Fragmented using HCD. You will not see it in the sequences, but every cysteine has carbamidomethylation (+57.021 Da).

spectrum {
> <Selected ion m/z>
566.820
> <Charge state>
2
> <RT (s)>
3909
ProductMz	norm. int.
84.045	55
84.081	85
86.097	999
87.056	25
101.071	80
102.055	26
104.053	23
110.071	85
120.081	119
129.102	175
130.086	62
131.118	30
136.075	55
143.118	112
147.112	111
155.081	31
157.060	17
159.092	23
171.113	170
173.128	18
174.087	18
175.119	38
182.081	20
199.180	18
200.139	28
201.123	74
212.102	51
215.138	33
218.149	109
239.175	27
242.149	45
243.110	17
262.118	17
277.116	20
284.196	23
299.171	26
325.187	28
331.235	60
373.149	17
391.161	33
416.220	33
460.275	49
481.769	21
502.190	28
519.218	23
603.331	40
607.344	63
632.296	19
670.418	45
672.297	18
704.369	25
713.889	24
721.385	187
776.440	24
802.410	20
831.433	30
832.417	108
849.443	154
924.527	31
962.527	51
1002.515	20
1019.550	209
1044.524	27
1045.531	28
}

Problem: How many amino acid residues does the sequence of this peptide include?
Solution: Peptide length = 10 residues.

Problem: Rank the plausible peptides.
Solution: IGLQNFEIAK 99%

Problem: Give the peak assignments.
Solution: immonium L/I = 86.097; y9 = 1019.550; y6 = 721.385; y1-H2O = 129.102; b2 = 171.113; y7 = 849.443; immonium F = 120.081; a2 = 143.118; y1 = 147.112; y2 = 218.149; y7-NH3 = 832.417; immonium K-NH3 = 84.081; immonium Q = 101.071; y2-NH3 = 201.123; y5 = 607.344; y1-NH3 = 130.086; y3 = 331.235; immonium E-H2O = 84.045; y8 = 962.527; y4 = 460.275; internal-LQ = 242.149; internal-NFE = 391.161; y7-H2O²⁺ = 416.220; y7-H2O = 831.433; y2-H2O = 200.139; immonium E = 102.055; internal-GLQ = 299.171; immonium N = 87.056; b3 = 284.196; internal-QNFE = 519.218; y8²⁺ = 481.769; b7 = 802.410; internal-FE = 277.116; y9-NH3 = 1002.515; internal-NFE-H2O = 373.149; internal-QN = 243.110; internal-NF = 262.118